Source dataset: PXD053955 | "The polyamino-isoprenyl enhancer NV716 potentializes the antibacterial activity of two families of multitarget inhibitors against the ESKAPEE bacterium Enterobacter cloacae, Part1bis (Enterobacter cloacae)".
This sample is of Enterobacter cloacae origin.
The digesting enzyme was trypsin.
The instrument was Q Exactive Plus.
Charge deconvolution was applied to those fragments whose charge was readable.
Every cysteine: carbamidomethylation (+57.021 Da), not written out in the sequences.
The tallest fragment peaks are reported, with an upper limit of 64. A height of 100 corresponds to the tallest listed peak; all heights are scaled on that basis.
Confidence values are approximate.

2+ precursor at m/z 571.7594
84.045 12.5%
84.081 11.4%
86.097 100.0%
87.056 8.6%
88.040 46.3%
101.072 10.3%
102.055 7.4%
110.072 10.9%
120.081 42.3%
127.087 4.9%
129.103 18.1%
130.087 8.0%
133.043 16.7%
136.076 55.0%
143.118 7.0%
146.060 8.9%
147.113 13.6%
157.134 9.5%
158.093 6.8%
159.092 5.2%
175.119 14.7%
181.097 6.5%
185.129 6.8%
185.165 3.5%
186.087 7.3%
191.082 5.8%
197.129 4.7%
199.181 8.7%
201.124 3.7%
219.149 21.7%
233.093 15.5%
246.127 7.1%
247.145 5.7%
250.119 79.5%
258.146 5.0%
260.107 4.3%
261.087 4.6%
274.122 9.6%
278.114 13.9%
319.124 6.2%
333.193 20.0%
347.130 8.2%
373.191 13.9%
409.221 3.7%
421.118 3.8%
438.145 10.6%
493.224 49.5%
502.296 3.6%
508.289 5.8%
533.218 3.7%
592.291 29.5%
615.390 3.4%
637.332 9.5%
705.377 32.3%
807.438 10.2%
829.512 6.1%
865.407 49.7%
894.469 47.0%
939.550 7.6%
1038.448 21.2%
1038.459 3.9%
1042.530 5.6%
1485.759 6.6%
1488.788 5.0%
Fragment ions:
y1+	147.113
y2+	333.193
y3+	493.224
y4+	592.291
y5+	705.377
y6+	865.407
b2+	278.114
b3+	438.145
y1-H2O+	129.103
y1-NH3+	130.087
b2-H2O+	260.107
b2-NH3+	261.087
b3-NH3+	421.118
b4-H2O+	533.218
a1+	87.056
a2+	250.119
internal CL-CO	246.127
internal CL	274.122
internal CLV	373.191
immonium K-NH3	84.081
immonium L/I	86.097
immonium C(cam)	133.043
immonium Y	136.076
immonium W	159.092
Hits:
- NYCLVCWK, probability 99%
Modifications: only the fixed ones; Calculated monoisotopic mass: 1141.5049 Da; Precursor error: -0.5 ppm; Cleavages seen: 6 of 7; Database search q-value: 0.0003; Source protein: Tyrosine--tRNA ligase (tyrS, A0AB37VG51); Position in protein: 417-424